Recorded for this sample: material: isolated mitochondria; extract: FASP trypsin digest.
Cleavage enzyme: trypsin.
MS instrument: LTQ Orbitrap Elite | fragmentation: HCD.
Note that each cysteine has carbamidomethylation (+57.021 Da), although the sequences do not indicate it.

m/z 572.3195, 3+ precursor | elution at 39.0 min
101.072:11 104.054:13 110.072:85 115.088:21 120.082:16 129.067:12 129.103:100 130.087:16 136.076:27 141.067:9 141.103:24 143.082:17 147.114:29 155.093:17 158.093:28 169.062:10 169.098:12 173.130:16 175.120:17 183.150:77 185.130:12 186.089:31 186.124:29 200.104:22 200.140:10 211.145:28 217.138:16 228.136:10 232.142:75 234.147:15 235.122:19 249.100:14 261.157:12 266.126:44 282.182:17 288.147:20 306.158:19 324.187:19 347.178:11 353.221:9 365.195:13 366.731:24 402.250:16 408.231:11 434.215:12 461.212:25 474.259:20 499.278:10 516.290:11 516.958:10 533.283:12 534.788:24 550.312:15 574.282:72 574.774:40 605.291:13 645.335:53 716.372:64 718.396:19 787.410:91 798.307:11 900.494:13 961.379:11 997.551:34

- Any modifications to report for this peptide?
  Negative.

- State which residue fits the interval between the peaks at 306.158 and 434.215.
  The observed gap, 128.057, agrees with the residue mass of glutamine (Q), 128.059.

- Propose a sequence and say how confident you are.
  1. APHQVGKPIAAAINDGR | very strong

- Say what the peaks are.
  175.12  y(1)
232.14  y(2)
461.21  y(4)
645.34  y(6)
716.37  y(7)
787.41  y(8)
900.49  y(9)
997.55  y(10)
499.28  y(10)++
516.29  y(15)+++
169.10  b(2)
306.16  b(3)
434.22  b(4)
533.28  b(5)
718.40  b(7)
408.23  b(8)++
158.09  y(1)-NH3
288.15  b(3)-H2O
141.10  a(2)
282.18  internal-PIA
353.22  internal-PIAA
365.20  internal-HQV
101.07  immonium Q
110.07  immonium H